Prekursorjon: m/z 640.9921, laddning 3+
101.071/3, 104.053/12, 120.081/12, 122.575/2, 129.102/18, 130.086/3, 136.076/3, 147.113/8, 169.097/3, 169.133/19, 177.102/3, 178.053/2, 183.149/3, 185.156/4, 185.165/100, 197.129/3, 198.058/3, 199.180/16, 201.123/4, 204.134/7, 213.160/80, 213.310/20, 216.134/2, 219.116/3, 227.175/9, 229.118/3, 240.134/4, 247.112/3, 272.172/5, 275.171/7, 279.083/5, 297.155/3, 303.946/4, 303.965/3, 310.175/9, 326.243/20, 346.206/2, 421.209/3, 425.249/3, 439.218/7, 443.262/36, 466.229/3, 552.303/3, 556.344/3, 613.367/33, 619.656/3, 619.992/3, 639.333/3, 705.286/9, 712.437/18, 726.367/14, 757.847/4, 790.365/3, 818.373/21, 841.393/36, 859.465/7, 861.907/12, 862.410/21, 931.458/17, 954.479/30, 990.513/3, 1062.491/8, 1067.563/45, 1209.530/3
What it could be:
#1 SKAEC[Carbamidomethyl]EILMM[Oxidation]VGLPAAGK, 0.99
Modified residues: carbamidomethylation on C5 and oxidation on M10; Chemical formula: C81H141N21O26S3; Theoretical neutral mass: 1919.9519 Da; Matched intensity: 31%; Cleavages seen: 13 of 17; Source protein: Heterogeneous nuclear ribonucleoprotein U-like protein 1 (Hnrnpul1, Q8VDM6); Measured neutral mass: 1919.954 Da; Stretches of unproven order: S1-K2, A3-E6
Labelled peaks: {"147.113": "y1", "204.134": "y2", "275.171": "y3", "346.206": "y4", "443.262": "y5", "556.344": "y6", "613.367": "y7", "712.437": "y8", "859.465": "y9", "990.513": "y10", "552.303": "y11^2", "216.134": "b2", "705.286": "b6", "818.373": "b7", "931.458": "b8", "466.229": "b8^2", "1062.491": "b9", "1209.530": "b10", "129.102": "y1-18", "130.086": "y1-17", "619.656": "precursor-64^3", "240.134": "PAA internal", "297.155": "PAAG internal", "104.053": "Imm-M", "619.992": "precursor-64^3 isotope"}
Further peaks fit a co-eluting peptide: IVLLDSSLEYK/2 at m/z 640.36, with b2 213.160, y2 310.175, b3 326.243, y3 439.218, y5 639.333, y6 726.367, y7 841.393, y8 954.479, y9 1067.563

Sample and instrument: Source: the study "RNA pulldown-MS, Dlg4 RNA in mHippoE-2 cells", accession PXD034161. The sample was taken from Mus musculus. Sample details: strain: mHippoE-2; material: hippocampal cell line lysate; extract: RNA pulldown, streptavidin-agarose, biotin elution. The peptides result from digestion with trypsin. Instrument used: Q Exactive HF.